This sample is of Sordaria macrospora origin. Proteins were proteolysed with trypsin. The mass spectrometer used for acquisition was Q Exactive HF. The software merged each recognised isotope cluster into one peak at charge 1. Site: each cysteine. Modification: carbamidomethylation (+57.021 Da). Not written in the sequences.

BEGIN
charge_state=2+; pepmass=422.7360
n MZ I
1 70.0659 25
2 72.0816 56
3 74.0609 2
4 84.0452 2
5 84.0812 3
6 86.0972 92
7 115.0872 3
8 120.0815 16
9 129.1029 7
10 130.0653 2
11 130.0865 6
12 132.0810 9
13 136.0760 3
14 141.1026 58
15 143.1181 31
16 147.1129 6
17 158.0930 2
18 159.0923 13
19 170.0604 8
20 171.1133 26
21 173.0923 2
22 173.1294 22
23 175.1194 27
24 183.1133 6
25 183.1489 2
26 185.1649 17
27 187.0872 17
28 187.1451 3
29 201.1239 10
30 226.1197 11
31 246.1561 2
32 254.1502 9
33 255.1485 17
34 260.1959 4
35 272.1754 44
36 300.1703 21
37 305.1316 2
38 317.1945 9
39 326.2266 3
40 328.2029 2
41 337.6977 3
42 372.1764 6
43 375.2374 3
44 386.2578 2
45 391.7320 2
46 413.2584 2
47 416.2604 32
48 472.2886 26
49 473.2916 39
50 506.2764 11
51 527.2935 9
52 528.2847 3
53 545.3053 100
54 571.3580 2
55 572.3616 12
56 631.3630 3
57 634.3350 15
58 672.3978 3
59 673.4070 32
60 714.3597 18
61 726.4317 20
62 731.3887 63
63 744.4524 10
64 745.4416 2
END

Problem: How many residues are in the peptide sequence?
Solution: It has 7 residues.

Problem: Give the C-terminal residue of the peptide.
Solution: That is arginine (R).

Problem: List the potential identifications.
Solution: LWEVAAR
Probability correct: 0.99
Runners-up: n/a

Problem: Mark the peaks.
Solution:
mz,ion
175.12,y1
246.16,y2
317.19,y3
416.26,y4
545.31,y5
731.39,y6
300.17,b2
528.28,b4
158.09,y1-NH3
527.29,y5-H2O
714.36,y6-NH3
272.18,a2
143.12,int VA-CO
171.11,int VA
72.08,imm. V
84.05,imm. E-H2O
86.10,imm. L/I
159.09,imm. W

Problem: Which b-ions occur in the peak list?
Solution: b2 and b4.